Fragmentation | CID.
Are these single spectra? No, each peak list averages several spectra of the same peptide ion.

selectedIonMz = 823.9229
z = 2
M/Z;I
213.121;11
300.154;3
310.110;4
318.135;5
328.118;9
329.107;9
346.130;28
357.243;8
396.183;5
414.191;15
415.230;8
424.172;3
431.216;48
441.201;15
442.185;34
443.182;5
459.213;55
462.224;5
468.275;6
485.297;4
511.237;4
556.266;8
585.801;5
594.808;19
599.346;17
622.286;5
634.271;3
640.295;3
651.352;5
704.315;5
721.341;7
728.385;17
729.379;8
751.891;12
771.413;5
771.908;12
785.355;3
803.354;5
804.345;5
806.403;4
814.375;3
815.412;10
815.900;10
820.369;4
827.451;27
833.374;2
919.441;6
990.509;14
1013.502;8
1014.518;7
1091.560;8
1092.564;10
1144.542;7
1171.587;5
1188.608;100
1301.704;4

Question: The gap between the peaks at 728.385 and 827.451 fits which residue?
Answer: The match is valine (V): gap 99.066, residue mass 99.068.

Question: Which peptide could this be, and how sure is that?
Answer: SGSNLPTYVENQPLK
Chance of being right: 99%
Alternative assignments: none

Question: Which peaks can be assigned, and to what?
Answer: 357.24 [y3+] | 485.30 [y4+] | 599.35 [y5+] | 728.39 [y6+] | 827.45 [y7+] | 990.51 [y8+] | 1091.56 [y9+] | 1188.61 [y10+] | 594.81 [y10++] | 1301.70 [y11+] | 651.35 [y11++] | 751.89 [y13++] | 346.13 [b4+] | 459.21 [b5+] | 556.27 [b6+] | 820.37 [b8+] | 919.44 [b9+] | 468.28 [y4-NH3+] | 1171.59 [y10-NH3+] | 585.80 [y10-H2O++] | 328.12 [b4-H2O+] | 329.11 [b4-NH3+] | 441.20 [b5-H2O+] | 442.19 [b5-NH3+] | 640.30 [b7-NH3+] | 803.35 [b8-NH3+] | 318.14 [a4+] | 431.22 [a5+] | 815.41 [precursor-NH3++] | 704.32 [int PTYVEN] | 443.18 [b5-NH3+ 13C] | 729.38 [y6+ 13C] | 804.35 [b8-NH3+ 13C] | 815.90 [precursor-NH3++ 13C] | 1092.56 [y9+ 13C]

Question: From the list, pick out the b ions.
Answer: b4, b5, b6, b8 and b9.